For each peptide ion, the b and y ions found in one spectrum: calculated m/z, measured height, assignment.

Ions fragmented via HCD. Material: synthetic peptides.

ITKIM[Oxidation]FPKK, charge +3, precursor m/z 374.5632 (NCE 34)
-----
m=147.11 i=850 = y1
m=215.14 i=70 = b2
m=275.21 i=260 = y2
m=343.23 i=220 = b3
m=372.26 i=1000 = y3
m=390.23 i=80 = y6^2
m=454.28 i=200 = y7^2
m=504.80 i=250 = y8^2
m=519.33 i=390 = y4
m=666.36 i=340 = y5
m=779.45 i=850 = y6
m=907.54 i=40 = y7
-----

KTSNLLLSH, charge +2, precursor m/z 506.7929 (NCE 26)
-----
m=156.08 i=960 = y1
m=230.15 i=100 = b2
m=243.11 i=640 = y2
m=356.19 i=260 = y3
m=469.28 i=220 = y4
m=544.31 i=110 = b5
m=582.36 i=110 = y5
m=657.39 i=190 = b6
m=696.40 i=80 = y6
m=770.48 i=380 = b7
m=783.44 i=590 = y7
m=857.51 i=610 = b8
m=884.48 i=1000 = y8
-----

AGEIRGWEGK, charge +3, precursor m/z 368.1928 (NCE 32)
-----
m=129.07 i=210 = b2
m=147.11 i=410 = y1
m=204.13 i=1000 = y2
m=258.11 i=30 = b3
m=333.18 i=80 = y3
m=366.69 i=30 = y6^2
m=423.24 i=360 = y7^2
m=487.76 i=170 = y8^2
m=516.27 i=650 = y9^2
m=519.26 i=20 = y4
m=576.28 i=110 = y5
m=732.38 i=60 = y6
m=845.46 i=90 = y7
-----

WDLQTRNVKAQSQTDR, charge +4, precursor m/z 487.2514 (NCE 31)
-----
m=175.12 i=188 = y1
m=290.15 i=25 = y2
m=302.11 i=38 = b2
m=367.68 i=12 = y6^2
m=391.19 i=137 = y3
m=467.24 i=50 = y8^2
m=468.58 i=38 = y12^3
m=476.58 i=12 = b12^3
m=507.26 i=12 = b8^2
m=511.27 i=100 = y13^3
m=519.25 i=88 = y4
m=548.96 i=350 = y14^3
m=573.80 i=12 = y10^2
m=587.31 i=1000 = y15^3
m=606.28 i=238 = y5
m=651.85 i=25 = y11^2
m=702.37 i=38 = y12^2
m=734.34 i=75 = y6
m=766.40 i=50 = y13^2
m=805.38 i=125 = y7
m=933.47 i=12 = y8
-----

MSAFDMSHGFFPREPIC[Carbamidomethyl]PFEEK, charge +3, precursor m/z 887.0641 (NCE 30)
-----
m=147.11 i=485 = y1
m=219.08 i=424 = b2
m=276.16 i=455 = y2
m=290.12 i=515 = b3
m=405.20 i=91 = y3
m=552.21 i=242 = b5
m=649.32 i=697 = y5
m=701.35 i=303 = y11^2
m=774.88 i=242 = y12^2
m=809.35 i=273 = y6
m=820.85 i=91 = b14^2
m=848.41 i=182 = y13^2
m=876.92 i=939 = y14^2
m=925.92 i=91 = b16^2
m=945.45 i=697 = y15^2
m=988.97 i=879 = y16^2
m=1005.94 i=364 = b17^2
m=1019.49 i=91 = y8
m=1054.49 i=667 = y17^2
m=1111.43 i=91 = b10
m=1112.00 i=1000 = y18^2
m=1185.54 i=576 = y19^2
m=1192.52 i=273 = b20^2
m=1221.06 i=273 = y20^2
m=1257.04 i=91 = b21^2
m=1264.57 i=485 = y21^2
m=1401.68 i=121 = y11
-----

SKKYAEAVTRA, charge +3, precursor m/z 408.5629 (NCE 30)
-----
m=216.13 i=80 = b2
m=223.64 i=80 = y4^2
m=246.16 i=60 = y2
m=347.20 i=1000 = y3
m=354.19 i=60 = b6^2
m=389.71 i=80 = b7^2
m=446.27 i=900 = y4
m=504.78 i=230 = y9^2
m=507.29 i=70 = b4
m=517.31 i=930 = y5
m=568.82 i=50 = y10^2
m=578.33 i=90 = b5
m=646.35 i=260 = y6
m=707.37 i=60 = b6
m=717.39 i=140 = y7
m=778.41 i=130 = b7
m=880.45 i=110 = y8
-----

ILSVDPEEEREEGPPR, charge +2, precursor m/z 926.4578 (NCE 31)
-----
m=175.12 i=20 = y1
m=227.18 i=20 = b2
m=314.21 i=20 = b3
m=369.22 i=20 = y3
m=426.25 i=100 = y4
m=485.24 i=30 = y8^2
m=549.76 i=30 = y9^2
m=555.29 i=30 = y5
m=662.81 i=1000 = y11^2
m=813.37 i=20 = y14^2
m=1324.61 i=10 = y11
m=1426.67 i=30 = b12
-----

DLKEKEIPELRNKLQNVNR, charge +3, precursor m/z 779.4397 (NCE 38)
-----
m=175.12 i=500 = y1
m=229.12 i=80 = b2
m=289.16 i=80 = y2
m=357.21 i=50 = b3
m=388.23 i=40 = y3
m=486.26 i=250 = b4
m=502.27 i=80 = y4
m=571.33 i=30 = y9^2
m=627.87 i=840 = y10^2
m=630.33 i=120 = y5
m=692.39 i=50 = y11^2
m=733.40 i=50 = b12^2
m=740.92 i=920 = y12^2
m=743.42 i=150 = y6
m=797.46 i=780 = y13^2
m=856.48 i=50 = b7
m=861.98 i=780 = y14^2
m=871.51 i=90 = y7
m=918.02 i=110 = b15^2
m=926.03 i=1000 = y15^2
m=985.55 i=170 = y8
m=990.55 i=940 = y16^2
m=1054.60 i=170 = y17^2
m=1082.57 i=20 = b9
-----

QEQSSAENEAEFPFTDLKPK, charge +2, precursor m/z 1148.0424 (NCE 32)
-----
m=147.11 i=60 = y1
m=244.17 i=870 = y2
m=258.11 i=240 = b2
m=372.26 i=280 = y3
m=386.17 i=290 = b3
m=473.20 i=70 = b4
m=485.34 i=370 = y4
m=560.23 i=40 = b5
m=600.37 i=150 = y5
m=631.27 i=60 = b6
m=701.42 i=160 = y6
m=760.31 i=70 = b7
m=848.49 i=90 = y7
m=911.95 i=40 = y16^2
m=945.54 i=1000 = y8
m=955.46 i=40 = y17^2
m=1003.40 i=50 = b9
m=1019.49 i=30 = y18^2
m=1084.01 i=40 = y19^2
m=1092.61 i=440 = y9
m=1203.48 i=40 = b11
m=1221.65 i=220 = y10
m=1292.69 i=310 = y11
m=1350.54 i=60 = b12
m=1421.73 i=170 = y12
m=1535.77 i=220 = y13
m=1664.82 i=160 = y14
m=1735.85 i=100 = y15
m=1822.89 i=80 = y16
m=1909.92 i=70 = y17
-----

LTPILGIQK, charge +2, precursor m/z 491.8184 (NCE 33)
-----
m=147.11 i=160 = y1
m=215.14 i=290 = b2
m=275.17 i=140 = y2
m=312.19 i=20 = b3
m=336.23 i=10 = y6^2
m=384.75 i=940 = y7^2
m=388.26 i=60 = y3
m=435.28 i=30 = y8^2
m=445.28 i=320 = y4
m=558.36 i=1000 = y5
m=595.38 i=20 = b6
m=671.45 i=320 = y6
m=768.50 i=830 = y7
m=869.55 i=20 = y8
-----